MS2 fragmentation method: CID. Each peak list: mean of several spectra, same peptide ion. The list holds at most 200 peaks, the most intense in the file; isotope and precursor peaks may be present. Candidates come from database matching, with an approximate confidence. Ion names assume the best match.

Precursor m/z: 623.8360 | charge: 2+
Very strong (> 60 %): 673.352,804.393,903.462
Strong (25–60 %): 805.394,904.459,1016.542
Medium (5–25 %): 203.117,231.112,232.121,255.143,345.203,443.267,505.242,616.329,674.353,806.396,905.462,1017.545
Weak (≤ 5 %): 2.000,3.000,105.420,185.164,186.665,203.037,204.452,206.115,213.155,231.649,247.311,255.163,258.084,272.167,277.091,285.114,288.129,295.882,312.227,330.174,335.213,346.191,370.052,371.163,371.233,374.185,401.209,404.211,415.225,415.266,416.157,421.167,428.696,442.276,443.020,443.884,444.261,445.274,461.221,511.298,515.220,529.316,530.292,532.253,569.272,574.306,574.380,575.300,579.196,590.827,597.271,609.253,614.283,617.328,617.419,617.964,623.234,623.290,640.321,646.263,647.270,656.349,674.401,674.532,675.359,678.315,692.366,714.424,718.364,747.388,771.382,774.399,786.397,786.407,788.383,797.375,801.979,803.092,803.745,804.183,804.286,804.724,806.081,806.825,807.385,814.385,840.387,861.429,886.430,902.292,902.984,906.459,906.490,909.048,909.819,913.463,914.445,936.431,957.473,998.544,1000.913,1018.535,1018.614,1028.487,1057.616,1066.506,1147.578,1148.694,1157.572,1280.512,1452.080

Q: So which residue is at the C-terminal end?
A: That is arginine (R).

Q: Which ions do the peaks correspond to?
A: y2 at 272.167 | y3 at 371.233 | y4 at 442.276 | y5 at 529.316 | y6 at 616.329 | y7 at 673.352 | y8 at 804.393 | y9 at 903.462 | y10 at 1016.542 | y11 at 1147.578 | b2 at 231.112 | b4 at 443.267 | b5 at 574.306 | b7 at 718.364 | y2-NH3 at 255.143 | y5-H2O at 511.298 | y7-NH3 at 656.349 | y8-H2O at 786.397 | y9-NH3 at 886.430 | y10-H2O at 998.544 | b10-H2O at 957.473 | a2 at 203.117 | a4 at 415.266 | int(IV-CO) at 185.164 | int(IV) at 213.155 | int(VMG) at 288.129 | b5 isotope at 575.300 | y6 isotope at 617.328 | y7 isotope at 674.353 | y7 2nd isotope at 675.359 | y8 isotope at 805.394 | y8 2nd isotope at 806.396 | y9 isotope at 904.459 | y9 2nd isotope at 905.462 | y9 3rd isotope at 906.459 | y10 isotope at 1017.545 | y10 2nd isotope at 1018.535

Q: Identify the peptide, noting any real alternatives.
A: VMIVMGSSAVPR
Probability: 0.99

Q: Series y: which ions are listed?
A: y2, y3, y4, y5, y6, y7, y8, y9, y10 and y11.

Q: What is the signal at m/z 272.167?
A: m/z 272.167, ion y2, the last 2 residues (PR), charge 1+.

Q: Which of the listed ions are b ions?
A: b2, b4, b5 and b7.